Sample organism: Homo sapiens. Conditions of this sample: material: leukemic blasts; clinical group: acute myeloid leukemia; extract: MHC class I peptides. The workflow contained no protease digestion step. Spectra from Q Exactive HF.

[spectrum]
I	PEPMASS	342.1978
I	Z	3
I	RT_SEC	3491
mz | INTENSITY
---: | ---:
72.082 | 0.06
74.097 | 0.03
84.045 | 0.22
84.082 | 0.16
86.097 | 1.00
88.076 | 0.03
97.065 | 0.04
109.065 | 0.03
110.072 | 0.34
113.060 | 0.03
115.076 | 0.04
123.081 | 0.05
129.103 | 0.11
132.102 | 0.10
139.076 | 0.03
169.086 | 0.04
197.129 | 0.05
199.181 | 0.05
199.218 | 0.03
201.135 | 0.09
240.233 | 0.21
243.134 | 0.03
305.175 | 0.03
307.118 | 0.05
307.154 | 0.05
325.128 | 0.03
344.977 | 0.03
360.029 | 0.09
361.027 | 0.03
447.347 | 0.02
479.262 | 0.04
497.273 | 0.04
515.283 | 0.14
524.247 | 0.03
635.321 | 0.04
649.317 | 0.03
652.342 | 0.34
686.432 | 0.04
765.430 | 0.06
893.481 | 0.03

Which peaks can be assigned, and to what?
132.10 = y1, 515.28 = b5, 652.34 = b6, 765.43 = b7, 893.48 = b8, 243.13 = y2-NH3, 497.27 = b5-H2O, 635.32 = b6-NH3, 72.08 = immonium V, 84.05 = immonium E-H2O, 84.08 = immonium K-NH3, 86.10 = immonium L/I, 110.07 = immonium H

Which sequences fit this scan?
KEASVHIQL, probability 0.99

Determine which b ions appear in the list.
b5, b6, b7 and b8.

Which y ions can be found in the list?
y1.

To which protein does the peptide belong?
Integrin alpha-4 (ITGA4, P13612), residues 911 to 919.